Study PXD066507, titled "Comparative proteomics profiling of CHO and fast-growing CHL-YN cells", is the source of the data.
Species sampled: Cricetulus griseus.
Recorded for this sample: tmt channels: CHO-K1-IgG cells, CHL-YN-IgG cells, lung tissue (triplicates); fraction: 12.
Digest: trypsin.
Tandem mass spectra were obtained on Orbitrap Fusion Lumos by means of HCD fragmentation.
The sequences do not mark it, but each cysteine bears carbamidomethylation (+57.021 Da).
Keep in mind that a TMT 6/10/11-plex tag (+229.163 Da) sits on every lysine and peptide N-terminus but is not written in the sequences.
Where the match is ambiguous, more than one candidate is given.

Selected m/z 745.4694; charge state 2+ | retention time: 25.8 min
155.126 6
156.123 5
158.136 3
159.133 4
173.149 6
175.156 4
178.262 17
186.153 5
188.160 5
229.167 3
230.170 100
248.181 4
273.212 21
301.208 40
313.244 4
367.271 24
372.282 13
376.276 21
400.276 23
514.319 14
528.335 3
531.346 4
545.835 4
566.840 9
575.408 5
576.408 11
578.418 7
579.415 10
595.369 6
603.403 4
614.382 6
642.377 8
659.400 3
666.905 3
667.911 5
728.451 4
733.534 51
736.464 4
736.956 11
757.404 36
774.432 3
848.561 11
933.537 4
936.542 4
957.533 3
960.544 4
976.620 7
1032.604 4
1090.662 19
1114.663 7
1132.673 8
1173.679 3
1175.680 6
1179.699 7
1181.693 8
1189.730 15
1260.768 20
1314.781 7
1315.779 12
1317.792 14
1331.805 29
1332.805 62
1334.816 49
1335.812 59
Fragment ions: y1+ = 376.276, y2+ = 733.534, y3+ = 848.561, y4+ = 976.620, y5+ = 1090.662, y5++ = 545.835, y6+ = 1189.730, y6++ = 595.369, b1+ = 301.208, b2+ = 400.276, b3+ = 514.319, b4+ = 642.377, b5+ = 757.404, b6+ = 1114.663, a1+ = 273.212, a2+ = 372.282, a4+ = 614.382, parent-H2O++ = 736.464, parent-NH3++ = 736.956, whole tag = 230.170
Match: AVNQDKK
Certainty: almost certain
Modifications: only the fixed ones
Elemental formula: C57[13C]12H119N14[15N]3O18
Calculated monoisotopic mass: 1488.9233 Da
Mass error: +0.7 ppm
Precursor neutral mass: 1488.924 Da
Residues whose order the peaks leave open: none